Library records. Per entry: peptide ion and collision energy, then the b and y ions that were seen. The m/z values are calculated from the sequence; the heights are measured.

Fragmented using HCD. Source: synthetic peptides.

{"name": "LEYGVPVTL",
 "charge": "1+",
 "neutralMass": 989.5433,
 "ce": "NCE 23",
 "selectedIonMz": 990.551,
 "msms": {"233.150": [4, "y2"], "243.134": [1, "b2"], "332.218": [1, "y3"], "406.197": [1, "b3"], "429.271": [100, "y4"], "463.219": [4, "b4"], "528.339": [2, "y5"], "562.287": [21, "b5"], "585.361": [2, "y6"], "659.340": [3, "b6"], "748.424": [5, "y7"], "758.408": [10, "b7"], "859.456": [5, "b8"], "877.467": [1, "y8"]}}

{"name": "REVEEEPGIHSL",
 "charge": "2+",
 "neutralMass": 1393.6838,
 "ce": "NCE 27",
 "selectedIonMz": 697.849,
 "msms": {"110.071": [26, "immonium H"], "219.134": [3, "y2"], "286.151": [1, "b2"], "356.193": [42, "y3"], "385.219": [1, "b3"], "463.714": [1, "b8^2"], "469.277": [1, "y4"], "514.262": [4, "b4"], "520.256": [1, "b9^2"], "526.298": [1, "y5"], "588.786": [100, "b10^2"], "623.351": [27, "y6"], "632.302": [60, "b11^2"], "643.305": [7, "b5"], "752.394": [2, "y7"], "772.347": [38, "b6"], "869.400": [1, "b7"], "881.436": [1, "y8"], "926.421": [12, "b8"], "1039.505": [72, "b9"], "1109.547": [1, "y10"], "1176.564": [2, "b10"], "1238.590": [1, "y11"]}}

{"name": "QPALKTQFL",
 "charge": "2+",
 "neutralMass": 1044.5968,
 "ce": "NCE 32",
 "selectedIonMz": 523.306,
 "msms": {"132.102": [72, "y1"], "279.170": [100, "y2"], "297.156": [4, "b3"], "320.195": [5, "b6^2"], "384.224": [12, "b7^2"], "407.229": [4, "y3"], "410.240": [8, "b4"], "457.758": [37, "b8^2"], "459.276": [9, "y8^2"], "508.277": [5, "y4"], "538.335": [2, "b5"], "636.372": [51, "y5"], "639.382": [33, "b6"], "820.493": [43, "y7"], "914.509": [5, "b8"], "917.545": [4, "y8"]}}